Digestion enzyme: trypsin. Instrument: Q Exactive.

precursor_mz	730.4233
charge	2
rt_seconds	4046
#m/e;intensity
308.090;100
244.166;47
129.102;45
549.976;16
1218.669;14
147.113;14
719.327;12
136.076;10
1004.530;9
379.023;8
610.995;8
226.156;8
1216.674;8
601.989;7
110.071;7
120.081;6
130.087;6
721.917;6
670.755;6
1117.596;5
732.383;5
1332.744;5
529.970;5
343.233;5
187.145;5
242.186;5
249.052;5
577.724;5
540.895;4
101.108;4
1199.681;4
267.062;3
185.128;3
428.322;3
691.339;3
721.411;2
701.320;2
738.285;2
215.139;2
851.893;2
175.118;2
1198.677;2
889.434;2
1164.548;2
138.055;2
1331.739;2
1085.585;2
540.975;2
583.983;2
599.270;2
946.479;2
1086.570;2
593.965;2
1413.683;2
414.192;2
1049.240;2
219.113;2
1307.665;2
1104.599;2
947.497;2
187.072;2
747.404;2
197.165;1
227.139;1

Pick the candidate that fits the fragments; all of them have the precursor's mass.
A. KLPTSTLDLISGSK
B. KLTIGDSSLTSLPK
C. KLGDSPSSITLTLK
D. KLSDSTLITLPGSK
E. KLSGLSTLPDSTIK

B
The b and y ions that match come to 4 for A, 10 for B, 4 for C, 4 for D and 4 for E.

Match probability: 0.99
Peak annotations: 101.11: a1, 129.10: y1-H2O, 130.09: y1-NH3, 147.11: y1, 226.16: y2-H2O, 227.14: y2-NH3, 242.19: b2, 244.17: y2, 343.23: b3, 721.41: prec-H2O 2+, 721.92: prec-NH3 2+, 947.50: y9, 1004.53: y10, 1085.59: b11-H2O, 1086.57: b11-NH3, 1117.60: y11, 1198.68: b12-H2O, 1216.67: b12, 1218.67: y12, 1331.74: y13